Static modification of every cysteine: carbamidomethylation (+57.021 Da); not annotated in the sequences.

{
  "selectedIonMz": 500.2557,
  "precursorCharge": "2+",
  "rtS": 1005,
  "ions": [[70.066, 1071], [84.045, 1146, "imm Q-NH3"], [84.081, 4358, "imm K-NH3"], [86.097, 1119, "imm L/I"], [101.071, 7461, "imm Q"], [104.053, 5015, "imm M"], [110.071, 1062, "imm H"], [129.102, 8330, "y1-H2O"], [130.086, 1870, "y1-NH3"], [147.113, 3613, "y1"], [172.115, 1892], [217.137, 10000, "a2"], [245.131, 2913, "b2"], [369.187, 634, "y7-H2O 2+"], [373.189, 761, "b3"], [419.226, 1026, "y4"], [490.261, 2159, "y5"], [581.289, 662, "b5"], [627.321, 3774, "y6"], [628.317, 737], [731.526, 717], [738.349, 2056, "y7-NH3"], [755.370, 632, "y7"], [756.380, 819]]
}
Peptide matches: {"MLQHAASNK": 0.99}
Chemical formula: C41H70N14O13S; Error: +0.1 ppm; Intensity explained: 92%; Bonds covered: 5 of 8; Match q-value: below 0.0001; Source protein: Ras GTPase-activating-like protein IQGAP1 (IQGAP1, P46940); Protein positions: 1231-1239; Species: Homo sapiens; Precursor neutral mass: 998.497 Da; Residues the ladder does not order: M1-L2, A6-N8

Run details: The sample was taken from Homo sapiens. The peptides come from proteins digested with trypsin. Spectra were acquired by HCD fragmentation; the instrument was Q Exactive Plus.